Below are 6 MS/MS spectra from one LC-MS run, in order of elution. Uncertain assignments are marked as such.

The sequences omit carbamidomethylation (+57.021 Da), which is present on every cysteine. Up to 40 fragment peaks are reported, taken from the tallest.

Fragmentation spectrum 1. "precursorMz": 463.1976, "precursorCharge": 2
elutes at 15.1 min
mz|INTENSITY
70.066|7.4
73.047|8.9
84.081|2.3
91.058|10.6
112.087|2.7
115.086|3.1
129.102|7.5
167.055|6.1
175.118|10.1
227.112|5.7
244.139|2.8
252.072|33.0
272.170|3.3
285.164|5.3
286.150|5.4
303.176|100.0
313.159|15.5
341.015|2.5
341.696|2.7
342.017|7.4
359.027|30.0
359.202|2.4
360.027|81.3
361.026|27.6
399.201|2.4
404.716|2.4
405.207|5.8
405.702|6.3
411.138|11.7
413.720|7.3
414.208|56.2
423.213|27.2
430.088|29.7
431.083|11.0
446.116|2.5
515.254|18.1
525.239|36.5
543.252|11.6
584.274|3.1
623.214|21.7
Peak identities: 175.118 is y1, 303.176 is y2, 515.254 is y4, 244.139 is b2, 411.138 is b3, 623.214 is b5, 285.164 is y2-H2O, 286.150 is y2-NH3, 584.274 is y5-H3PO4, 227.112 is b2-NH3, 313.159 is b3-H3PO4, 525.239 is b5-H3PO4, 414.208 is precursor-H3PO4^2+, 70.066 is imm. P, 112.087 is imm. R-NH3
Proposed peptide: SRS(+79.97)PDQR
Confidence in the match: highly likely, 95%
PTMs: phosphorylation on S3 | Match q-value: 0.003 | Measured neutral mass: 924.381 Da

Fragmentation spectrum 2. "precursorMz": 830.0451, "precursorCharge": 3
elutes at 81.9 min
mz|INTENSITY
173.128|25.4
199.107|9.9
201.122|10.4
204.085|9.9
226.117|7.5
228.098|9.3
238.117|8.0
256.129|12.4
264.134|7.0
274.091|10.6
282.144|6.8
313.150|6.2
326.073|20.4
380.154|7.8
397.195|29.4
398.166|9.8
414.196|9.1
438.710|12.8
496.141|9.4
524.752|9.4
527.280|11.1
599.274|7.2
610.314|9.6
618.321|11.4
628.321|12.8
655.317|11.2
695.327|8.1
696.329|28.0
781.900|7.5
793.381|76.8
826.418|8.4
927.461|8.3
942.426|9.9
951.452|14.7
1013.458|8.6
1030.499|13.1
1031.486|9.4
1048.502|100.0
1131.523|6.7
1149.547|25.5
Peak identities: 599.274 is y5, 696.329 is y6, 793.381 is y7, 397.195 is y7^2+, 951.452 is y9, 1048.502 is y10, 524.752 is y10^2+, 1149.547 is y11, 326.073 is b3, 438.710 is y8-H2O^2+, 1030.499 is y10-H2O, 228.098 is b3-H3PO4, 496.141 is b5-H2O, 199.107 is int(TP), 238.117 is int(TPG-H2O), 256.129 is int(TPG), 264.134 is int(PPS-H2O), 282.144 is int(PPS), 414.196 is int(PGSTA), 527.280 is int(PGSTAI)
Proposed peptide: S(+79.97)GTSTPTTPGSTAITPGTPPSYSSR
Confidence in the match: less likely, 30%
Runners-up: SGT(+79.97)STPTTPGSTAITPGTPPSYSSR - less likely, 25%; SGTST(+79.97)PTTPGSTAITPGTPPSYSSR - less likely, 20%; SGTS(+79.97)TPTTPGSTAITPGTPPSYSSR - less likely, 10%
Measured neutral mass: 2487.113 Da

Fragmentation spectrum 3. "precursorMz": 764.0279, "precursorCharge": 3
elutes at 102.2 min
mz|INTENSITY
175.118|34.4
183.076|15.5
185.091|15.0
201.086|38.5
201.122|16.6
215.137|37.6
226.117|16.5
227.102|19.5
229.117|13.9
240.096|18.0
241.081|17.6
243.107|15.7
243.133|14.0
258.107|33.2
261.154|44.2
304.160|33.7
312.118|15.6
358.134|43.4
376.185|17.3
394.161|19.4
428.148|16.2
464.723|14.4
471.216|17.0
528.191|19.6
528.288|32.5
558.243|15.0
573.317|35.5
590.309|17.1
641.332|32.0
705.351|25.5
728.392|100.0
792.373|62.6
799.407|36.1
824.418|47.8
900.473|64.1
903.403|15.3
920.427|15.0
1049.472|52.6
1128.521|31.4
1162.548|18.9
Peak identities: 261.154 is y2, 376.185 is y3, 590.309 is y5, 705.351 is y6, 792.373 is y7, 920.427 is y8, 1049.472 is y9, 1162.548 is y10, 243.107 is b2, 358.134 is b3, 471.216 is b4, 558.243 is b5, 799.407 is b7, 1128.521 is b10, 903.403 is y8-NH3
Proposed peptide: NQDLSLQEAEIEQSDTLDNK
Confidence in the match: almost certain, 99%
PTMs: none | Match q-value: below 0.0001 | Measured neutral mass: 2289.062 Da

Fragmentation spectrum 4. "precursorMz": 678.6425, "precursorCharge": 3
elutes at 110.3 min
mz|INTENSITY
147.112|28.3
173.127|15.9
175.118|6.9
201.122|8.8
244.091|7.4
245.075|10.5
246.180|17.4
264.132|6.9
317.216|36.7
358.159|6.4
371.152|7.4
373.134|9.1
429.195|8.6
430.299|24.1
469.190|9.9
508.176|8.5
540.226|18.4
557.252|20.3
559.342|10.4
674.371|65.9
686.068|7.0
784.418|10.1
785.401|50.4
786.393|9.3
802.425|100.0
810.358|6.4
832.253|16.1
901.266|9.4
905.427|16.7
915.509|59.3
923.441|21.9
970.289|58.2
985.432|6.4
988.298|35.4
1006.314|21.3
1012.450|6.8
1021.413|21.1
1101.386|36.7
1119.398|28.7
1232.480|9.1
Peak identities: 147.112 is y1, 246.180 is y2, 317.216 is y3, 430.299 is y4, 559.342 is y5, 674.371 is y6, 802.425 is y7, 915.509 is y8, 832.253 is b6, 1006.314 is b8, 1119.398 is b9, 1232.480 is b10, 784.418 is y7-H2O, 785.401 is y7-NH3, 508.176 is b4-H3PO4, 901.266 is b7-H2O, 988.298 is b8-H2O, 1021.413 is b9-H3PO4, 1101.386 is b9-H2O, 810.358 is b14-H3PO4^2+, 173.127 is int(SL-CO), 201.122 is int(SL), 244.091 is int(QD), 245.075 is int(DE), 358.159 is int(DEI), 373.134 is int(QDE), 429.195 is int(DEIA)
Proposed peptide: KET(+79.97)S(+79.97)PESSLIQDEIAVK
Confidence in the match: almost certain, 98%
PTMs: phosphorylation on T3 and phosphorylation on S4 | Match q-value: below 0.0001 | Measured neutral mass: 2032.906 Da

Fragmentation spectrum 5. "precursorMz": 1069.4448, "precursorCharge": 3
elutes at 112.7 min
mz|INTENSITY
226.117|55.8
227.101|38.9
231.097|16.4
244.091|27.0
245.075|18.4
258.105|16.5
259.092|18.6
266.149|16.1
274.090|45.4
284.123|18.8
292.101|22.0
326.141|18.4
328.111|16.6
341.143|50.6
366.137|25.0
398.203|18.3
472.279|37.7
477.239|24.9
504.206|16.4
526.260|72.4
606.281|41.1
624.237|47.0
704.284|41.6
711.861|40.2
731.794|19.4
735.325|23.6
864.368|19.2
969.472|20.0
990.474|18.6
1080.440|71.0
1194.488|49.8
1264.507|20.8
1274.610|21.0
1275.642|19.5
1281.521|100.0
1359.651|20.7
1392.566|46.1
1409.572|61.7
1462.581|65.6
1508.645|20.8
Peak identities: 477.239 is y4, 606.281 is y5, 735.325 is y6, 864.368 is y7, 1080.440 is y9, 1194.488 is y10, 1281.521 is y11, 1409.572 is y12, 1508.645 is y13, 624.237 is b5, 398.203 is b4-H3PO4, 526.260 is b5-H3PO4, 226.117 is int(QP), 231.097 is int(EE-CO), 244.091 is int(QD), 259.092 is int(EE), 341.143 is int(PQD), 704.284 is int(PQDTFD)
Proposed peptide: SLS(+79.97)QQPQDTFDLEEVQSNSEEEESQSR
Confidence in the match: about even, 55%
Runners-up: S(+79.97)LSQQPQDTFDLEEVQSNSEEEESQSR - less likely, 35%
Measured neutral mass: 3205.313 Da

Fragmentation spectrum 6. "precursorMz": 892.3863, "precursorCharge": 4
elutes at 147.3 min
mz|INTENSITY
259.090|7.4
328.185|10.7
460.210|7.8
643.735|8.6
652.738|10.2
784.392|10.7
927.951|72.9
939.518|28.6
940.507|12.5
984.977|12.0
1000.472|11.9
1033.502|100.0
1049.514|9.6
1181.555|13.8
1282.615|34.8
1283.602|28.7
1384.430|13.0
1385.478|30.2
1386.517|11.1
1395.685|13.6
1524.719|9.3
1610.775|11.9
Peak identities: 1181.555 is y9, 1282.615 is y10, 1395.685 is y11, 1610.775 is y13, 927.951 is y15^2+, 984.977 is y16^2+, 1033.502 is y17^2+, 1049.514 is y8-NH3, 1384.430 is b12-H2O, 652.738 is b12-H3PO4^2+, 259.090 is int(EE)
Proposed peptide: GDEDTKDDS(+79.97)EETVPNPFSQLTDQELEEYKK
Confidence in the match: about even, 55%
Runners-up: GDEDT(+79.97)KDDSEETVPNPFSQLTDQELEEYKK - less likely, 30%
Organism: Macaca mulatta | Measured neutral mass: 3565.516 Da

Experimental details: The study covers Macaca mulatta and Rattus norvegicus. Sample conditions: material: dorsolateral prefrontal cortex; time: 19.5 years of age; age group: aged, low tau phosphorylation; extract: heat-stable fraction, TiO2 phosphopeptide enrichment. enzyme=trypsin. Instrument for these spectra: Q Exactive.